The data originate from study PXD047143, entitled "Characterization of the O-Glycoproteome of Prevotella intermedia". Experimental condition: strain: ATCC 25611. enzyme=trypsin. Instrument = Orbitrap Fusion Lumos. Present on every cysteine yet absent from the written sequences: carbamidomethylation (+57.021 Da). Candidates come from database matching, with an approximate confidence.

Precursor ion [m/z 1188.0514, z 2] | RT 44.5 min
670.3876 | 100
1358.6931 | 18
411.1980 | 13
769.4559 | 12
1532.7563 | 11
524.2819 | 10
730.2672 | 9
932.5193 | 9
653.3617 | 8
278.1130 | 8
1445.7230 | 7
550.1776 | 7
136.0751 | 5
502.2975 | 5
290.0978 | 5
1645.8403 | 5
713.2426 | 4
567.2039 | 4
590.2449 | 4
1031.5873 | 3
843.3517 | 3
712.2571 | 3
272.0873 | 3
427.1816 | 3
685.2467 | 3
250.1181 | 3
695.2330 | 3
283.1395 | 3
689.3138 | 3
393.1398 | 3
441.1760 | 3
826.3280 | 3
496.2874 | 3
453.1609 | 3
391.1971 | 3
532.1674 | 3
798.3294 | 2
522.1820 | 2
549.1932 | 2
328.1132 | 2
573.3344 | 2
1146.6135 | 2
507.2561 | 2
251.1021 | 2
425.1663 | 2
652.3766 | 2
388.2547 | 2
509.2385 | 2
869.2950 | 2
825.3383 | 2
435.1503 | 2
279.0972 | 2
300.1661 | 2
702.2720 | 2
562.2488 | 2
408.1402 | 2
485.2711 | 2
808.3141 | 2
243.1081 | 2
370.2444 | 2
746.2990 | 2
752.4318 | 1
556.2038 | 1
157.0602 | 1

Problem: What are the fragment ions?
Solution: y3 = 388.2547 | y4 = 502.2975 | y5 = 573.3344 | y6 = 670.3876 | y7 = 769.4559 | y8 = 932.5193 | y9 = 1031.5873 | y10 = 1146.6135 | y12 = 1358.6931 | y13 = 1445.7230 | y14 = 1532.7563 | y15 = 1645.8403 | b3 = 290.0978 | b4 = 453.1609 | b5 = 567.2039 | b6 = 730.2672 | b7 = 843.3517 | y3-H2O = 370.2444 | y4-NH3 = 485.2711 | y6-NH3 = 653.3617 | y7-NH3 = 752.4318 | b2-H2O = 157.0602 | b3-H2O = 272.0873 | b4-H2O = 435.1503 | b5-H2O = 549.1932 | b5-NH3 = 550.1776 | b6-H2O = 712.2571 | b6-NH3 = 713.2426 | b7-H2O = 825.3383 | b7-NH3 = 826.3280 | a4 = 425.1663 | a6 = 702.2720 | int(NQ) = 243.1081 | int(YN-CO) = 250.1181 | int(DY-CO) = 251.1021 | int(YN) = 278.1130 | int(DY) = 279.0972 | int(PAN) = 283.1395 | int(PDD) = 328.1132 | int(NYL) = 391.1971 | int(DYN) = 393.1398 | int(PANQ) = 411.1980 | int(PDDV) = 427.1816 | int(YNY) = 441.1760 | int(PANQI) = 524.2819 | int(DYNY) = 556.2038 | int(PDDVY) = 590.2449 | int(PDDVYV) = 689.3138 | immonium Y = 136.0751

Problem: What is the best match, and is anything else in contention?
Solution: SSDYNYLSSPDDVYVPANQIK
Reliability: 99%

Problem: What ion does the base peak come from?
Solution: The ion y6 accounts for m/z 670.3876: the last 6 residues (PANQIK), charge 1+.

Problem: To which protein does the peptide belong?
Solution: Transcription termination factor Rho (rho, A0A2D3LNI0), residues 329 to 349.

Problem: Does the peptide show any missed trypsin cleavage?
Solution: Missed sites: 0.

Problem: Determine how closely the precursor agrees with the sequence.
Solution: Calc. m/z 1188.0555, error -3.5 ppm.